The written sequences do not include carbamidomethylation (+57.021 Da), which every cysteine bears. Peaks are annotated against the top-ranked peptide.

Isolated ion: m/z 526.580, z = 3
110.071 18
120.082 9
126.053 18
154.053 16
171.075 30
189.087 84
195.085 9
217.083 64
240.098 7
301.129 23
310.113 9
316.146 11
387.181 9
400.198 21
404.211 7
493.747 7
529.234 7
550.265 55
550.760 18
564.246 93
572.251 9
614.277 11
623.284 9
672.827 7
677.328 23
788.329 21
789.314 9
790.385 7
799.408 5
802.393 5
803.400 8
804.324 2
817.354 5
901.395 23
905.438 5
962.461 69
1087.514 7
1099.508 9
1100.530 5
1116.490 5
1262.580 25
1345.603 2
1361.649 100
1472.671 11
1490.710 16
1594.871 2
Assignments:
m/z 404.211: y3
m/z 564.246: y4
m/z 677.328: y5
m/z 905.438: y7
m/z 962.461: y8
m/z 1099.508: y9
m/z 550.265: y9(2+)
m/z 1262.580: y10
m/z 1361.649: y11
m/z 1490.710: y12
m/z 217.083: b2
m/z 316.146: b3
m/z 788.329: b7
m/z 901.395: b8
m/z 387.181: y3-NH3
m/z 623.284: y10-NH3(2+)
m/z 672.827: y11-NH3(2+)
m/z 1472.671: y12-H2O
m/z 189.087: a2
m/z 301.129: int YH
m/z 310.113: int HGD
m/z 400.198: int VYH
m/z 110.071: immonium H
Sequences that fit: {"SEVYHGDLLCQEK": "high"}
PTMs: only the fixed ones | Elemental formula: C67H104N18O24S | Monoisotopic mass: 1576.7192 Da | Species: Cicer arietinum | Observed mass: 1576.718 Da | Order taken from the database: Q11-K13

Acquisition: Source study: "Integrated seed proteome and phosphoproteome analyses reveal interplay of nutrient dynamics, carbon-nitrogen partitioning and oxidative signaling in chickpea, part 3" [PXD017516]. The sample under study is from Cicer arietinum. Sample conditions: material: seed; extract: TiO2 phosphopeptide enrichment. Protein cleavage by trypsin. Instrument of acquisition: TripleTOF 6600.